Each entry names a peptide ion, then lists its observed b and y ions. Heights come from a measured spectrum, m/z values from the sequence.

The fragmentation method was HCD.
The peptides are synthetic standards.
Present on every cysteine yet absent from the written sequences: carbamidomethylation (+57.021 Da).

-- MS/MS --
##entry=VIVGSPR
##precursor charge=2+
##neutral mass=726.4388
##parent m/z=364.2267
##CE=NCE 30
"MZ","height","ion"
"175.119","5","y1"
"213.160","17","b2"
"272.172","3","y2"
"359.204","2","y3"
"416.225","32","y4"
"515.294","100","y5"
"628.378","8","y6"

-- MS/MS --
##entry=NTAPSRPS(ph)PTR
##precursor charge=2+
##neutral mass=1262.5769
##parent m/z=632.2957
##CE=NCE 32
"MZ","height","ion"
"175.119","34","y1"
"216.098","47","b2"
"287.135","13","b3"
"373.219","100","y3"
"489.232","34","y8(2+)"
"524.750","30","y9(2+)"
"627.321","22","b6"
"637.271","11","y5"
"977.456","37","y8"
"1048.494","10","y9"

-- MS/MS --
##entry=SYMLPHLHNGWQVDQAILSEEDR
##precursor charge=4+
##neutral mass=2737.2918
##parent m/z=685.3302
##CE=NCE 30
"MZ","height","ion"
"175.119","12","y1"
"251.103","21","b2"
"290.146","8","y2"
"374.677","3","y6(2+)"
"382.143","21","b3"
"419.188","14","y3"
"431.219","3","y7(2+)"
"495.227","6","b4"
"548.231","21","y4"
"560.265","3","b14(3+)"
"602.951","3","b15(3+)"
"635.263","90","y5"
"668.816","17","b11(2+)"
"732.846","26","b12(2+)"
"748.347","100","y6"
"782.380","14","b13(2+)"
"839.893","31","b14(2+)"
"842.423","6","b7"
"861.431","29","y7"
"903.923","38","b15(2+)"
"932.468","13","y8"
"939.441","60","b16(2+)"
"995.983","10","b17(2+)"
"1175.554","2","y10"

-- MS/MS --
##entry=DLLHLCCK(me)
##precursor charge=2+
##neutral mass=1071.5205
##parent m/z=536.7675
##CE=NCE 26
"MZ","height","ion"
"161.128","4","y1"
"229.118","42","b2"
"321.159","7","y2"
"342.202","6","b3"
"366.170","100","y5(2+)"
"422.712","81","y6(2+)"
"479.261","52","b4"
"481.190","28","y3"
"592.345","9","b5"
"594.274","58","y4"
"731.333","81","y5"
"752.376","2","b6"
"844.417","25","y6"
"912.407","2","b7"

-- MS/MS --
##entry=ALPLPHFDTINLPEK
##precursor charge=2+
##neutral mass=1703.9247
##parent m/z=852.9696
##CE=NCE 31
"MZ","height","ion"
"147.113","16","y1"
"185.128","14","b2"
"276.155","7","y2"
"282.181","47","b3"
"373.208","81","y3"
"395.265","3","b4"
"486.292","10","y4"
"492.318","2","b5"
"600.335","10","y5"
"607.314","37","y10(2+)"
"629.377","2","b6"
"655.841","100","y11(2+)"
"712.383","5","y12(2+)"
"713.419","4","y6"
"760.909","23","y13(2+)"
"814.467","12","y7"
"817.451","3","y14(2+)"
"929.494","15","y8"
"992.520","2","b9"
"1076.562","38","y9"
"1105.604","2","b10"
"1213.621","10","y10"
"1219.647","9","b11"
"1310.674","51","y11"
"1332.731","8","b12"
"1423.758","4","y12"
"1520.811","7","y13"

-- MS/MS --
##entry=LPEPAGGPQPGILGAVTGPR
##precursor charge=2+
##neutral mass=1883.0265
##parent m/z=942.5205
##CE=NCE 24
"MZ","height","ion"
"211.144","4","b2"
"272.172","1","y2"
"329.193","3","y3"
"340.187","7","b3"
"430.241","4","y4"
"508.277","4","b5"
"529.309","2","y5"
"565.298","6","b6"
"622.320","9","b7"
"631.864","2","y13(2+)"
"657.368","6","y7"
"660.375","1","y14(2+)"
"688.886","3","y15(2+)"
"770.452","7","y8"
"772.931","100","y17(2+)"
"837.452","16","y18(2+)"
"847.431","12","b9"
"885.979","26","y19(2+)"
"940.557","2","y10"
"1037.610","24","y11"
"1114.589","3","b12"
"1227.673","2","b13"
"1262.722","10","y13"
"1319.743","7","y14"
"1355.732","1","b15"
"1376.765","7","y15"
"1447.802","2","y16"
"1454.800","1","b16"
"1544.854","6","y17"
"1673.897","3","y18"

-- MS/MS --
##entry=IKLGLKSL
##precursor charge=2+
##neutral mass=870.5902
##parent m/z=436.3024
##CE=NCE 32
"MZ","height","ion"
"132.102","27","y1"
"219.134","32","y2"
"242.186","71","b2"
"347.229","57","y3"
"355.270","19","b3"
"370.755","9","b7(2+)"
"379.760","73","y7(2+)"
"412.292","43","b4"
"460.313","12","y4"
"517.334","53","y5"
"525.376","5","b5"
"630.419","100","y6"
"653.471","6","b6"
"740.503","6","b7"
"758.513","41","y7"